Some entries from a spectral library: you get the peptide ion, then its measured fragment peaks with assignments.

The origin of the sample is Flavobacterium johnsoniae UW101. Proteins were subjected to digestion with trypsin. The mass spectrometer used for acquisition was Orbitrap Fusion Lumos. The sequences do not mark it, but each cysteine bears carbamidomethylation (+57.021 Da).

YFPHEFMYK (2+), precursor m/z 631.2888
120.080 (511) = imm. F
129.102 (331) = y1-H2O
130.086 (142) = y1-NH3
136.075 (862) = imm. Y
147.113 (270) = y1
166.061 (90)
171.077 (49)
199.072 (60)
201.124 (48)
204.098 (44)
207.124 (60) = PH-CO internal
216.098 (198)
226.155 (89)
233.165 (178)
234.144 (65)
235.119 (364) = PH internal
237.135 (48)
244.165 (411)
252.109 (63)
267.108 (62) = HE internal
283.144 (1000) = a2
310.176 (159) = y2
311.139 (113) = b2
351.179 (63)
364.162 (148) = PHE internal
380.207 (57)
398.219 (119)
414.180 (56) = HEF internal
427.697 (630) = y6^2
432.690 (108)
441.218 (52) = y3
442.173 (72)
456.201 (57)
476.224 (740) = y7^2
492.250 (111)
501.257 (348)
511.231 (160) = FPHE internal
527.271 (56)
545.219 (53) = HEFM internal
548.261 (43)
555.267 (119)
566.270 (59)
588.285 (192) = y4
611.279 (44)
622.813 (49)
642.271 (274) = PHEFM internal
708.283 (62)
717.328 (380) = y5
730.351 (72)
740.336 (51)
758.348 (106)
777.340 (94)
777.414 (49)
805.333 (259) = PHEFMY internal
821.367 (43) = b6
833.356 (99)
854.386 (389) = y6
864.445 (293)
871.433 (88)
933.430 (56) = y7-H2O
951.438 (994) = y7
1001.507 (220)
1018.500 (67)
1098.506 (52) = y8
Estimated probability: 0.99

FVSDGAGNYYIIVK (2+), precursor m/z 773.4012
130.086 (38) = y1-NH3
136.076 (36) = imm. Y
147.113 (112) = y1
175.071 (27) = SD-CO internal
185.165 (22)
203.066 (31) = SD internal
219.149 (1000) = a2
244.093 (23) = DGA internal
246.181 (141) = y2
247.144 (281) = b2
260.088 (96) = SDG internal
285.119 (34)
313.114 (27)
327.134 (22) = YY internal
331.125 (41) = SDGA internal
334.176 (40) = b3
335.135 (39) = GNY internal
359.265 (148) = y3
390.239 (34) = YII internal
440.218 (40) = YYI internal
441.177 (21) = NYY internal
463.193 (20)
467.152 (22)
472.349 (112) = y4
478.192 (21)
481.171 (23)
485.162 (43)
498.199 (44) = GNYY internal
578.222 (21)
594.257 (36)
609.230 (27)
611.283 (63)
630.216 (29)
635.412 (129) = y5
647.243 (36)
648.229 (53)
665.252 (52)
722.317 (47)
724.365 (28)
739.341 (27)
783.296 (28)
793.279 (38)
798.475 (67) = y6
810.306 (45)
811.293 (58)
828.315 (57)
837.342 (29)
854.366 (24)
906.363 (32)
911.383 (21) = b9
912.517 (54) = y7
923.389 (50)
924.377 (51)
941.400 (67)
969.539 (246) = y8
1037.464 (23)
1040.577 (80) = y9
1054.478 (34)
1097.596 (212) = y10
1153.550 (23)
1212.623 (112) = y11
1281.641 (36) = y12-H2O
1282.638 (38) = y12-NH3
1299.655 (398) = y12
Estimated probability: 0.99

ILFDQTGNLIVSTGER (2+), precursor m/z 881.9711
143.748 (61)
151.293 (43)
167.175 (48)
175.119 (202) = y1
175.145 (53)
199.180 (684) = a2
202.514 (53)
215.103 (93)
227.175 (540) = b2
228.134 (61) = NL internal
233.165 (97) = LF-CO internal
239.538 (60)
243.098 (281)
244.093 (112) = DQ internal
261.160 (60) = LF internal
263.103 (113) = FD internal
271.944 (58)
282.878 (64)
285.156 (63) = GNL internal
290.171 (113)
327.131 (66)
356.181 (324)
361.184 (99) = y3
376.186 (119) = LFD internal
391.162 (181) = FDQ internal
396.921 (61)
401.200 (53)
410.487 (58)
445.205 (62) = y4-NH3
462.230 (117) = y4
472.970 (57)
474.201 (97)
489.274 (62) = b4
492.208 (84) = FDQT internal
504.245 (76) = LFDQ internal
524.273 (87)
549.263 (618) = y5
617.326 (85) = b5
648.332 (722) = y6
743.402 (65) = y7-H2O
761.416 (589) = y7
825.425 (106) = y15^2
844.411 (65)
874.498 (308) = y8
889.440 (66) = b8
988.545 (305) = y9
997.502 (228)
1045.564 (893) = y10
1110.591 (181)
1129.588 (78) = y11-NH3
1146.611 (1000) = y11
1257.649 (278) = y12-NH3
1274.671 (302) = y12
1293.693 (67)
1310.701 (259)
1372.684 (85)
1389.695 (455) = y13
1409.781 (79)
1519.753 (71)
1536.766 (308) = y14
1537.770 (344) = y14 13C
Estimated probability: 0.99

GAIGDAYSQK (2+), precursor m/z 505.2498
101.070 (115) = a2
102.054 (31)
106.179 (10)
109.224 (12)
110.070 (18)
120.080 (17)
120.299 (15)
122.671 (15)
129.065 (56) = b2
129.102 (116) = y1-H2O
130.086 (24) = y1-NH3
136.075 (53) = imm. Y
137.794 (15)
141.122 (16)
141.320 (18)
141.336 (16)
147.112 (80) = y1
157.133 (34)
171.112 (63) = IG internal
178.210 (27)
197.128 (24)
199.180 (22)
207.111 (20)
213.087 (38)
216.097 (43) = SQ internal
231.097 (24)
231.456 (21)
242.150 (22) = b3
244.092 (47) = GDA internal
247.107 (66)
257.160 (31) = y2-H2O
258.144 (85) = y2-NH3
275.102 (72)
275.171 (74) = y2
319.491 (28)
342.636 (22)
358.138 (55)
362.203 (183) = y3
368.193 (20)
379.161 (30) = YSQ internal
482.795 (49)
487.253 (37)
525.267 (94) = y4
533.201 (20)
587.205 (25)
596.302 (188) = y5
604.237 (38)
711.328 (154) = y6
747.608 (22)
750.341 (27) = y7-H2O
751.333 (47)
768.350 (1000) = y7
881.432 (102) = y8
898.865 (24)
Estimated probability: 0.99